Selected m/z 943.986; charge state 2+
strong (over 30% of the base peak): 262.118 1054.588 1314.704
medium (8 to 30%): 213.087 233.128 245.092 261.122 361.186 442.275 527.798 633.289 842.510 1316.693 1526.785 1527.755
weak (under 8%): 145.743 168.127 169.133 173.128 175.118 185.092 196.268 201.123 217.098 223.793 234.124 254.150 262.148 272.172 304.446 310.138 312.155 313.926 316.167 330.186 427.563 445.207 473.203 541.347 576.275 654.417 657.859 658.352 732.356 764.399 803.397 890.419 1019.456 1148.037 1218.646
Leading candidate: FNVPDPYPDSTLVGLPR, 0.99
PTMs: none; Molecular formula: C87H131N21O26; Calculated monoisotopic mass: 1885.9574 Da; Cleavages seen: 9 of 16; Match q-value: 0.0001; Observed mass: 1885.957 Da; Order not shown by the fragments: F1-N2, P4-D5, P6-Y7, P8-D9, S10-L12, G14-L15
Assigned peaks: 175.12 [y1] | 185.09 [int. PD-CO] | 213.09 [int. PD] | 233.13 [int. PY-CO] | 234.12 [a2] | 245.09 [b2-NH3] | 261.12 [int. PY] | 262.12 [b2] | 272.17 [y2] | 310.14 [int. PDP] | 312.16 [int. VPD] | 361.19 [b3] | 442.28 [y4] | 473.20 [int. PDPY] | 527.80 [y10^2+] | 541.35 [y5] | 657.86 [y12^2+] | 842.51 [y8] | 1054.59 [y10] | 1314.70 [y12] | 1526.79 [y14]

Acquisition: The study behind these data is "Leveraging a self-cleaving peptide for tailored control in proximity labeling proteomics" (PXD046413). Sample source (organism): Homo sapiens. Experimental condition: material: cells; extract: streptavidin pull-down of biotinylated proteins. The digestion used trypsin. The instrument was Q Exactive HF. Fragments with a clear isotope pattern were recalculated as singly charged ions.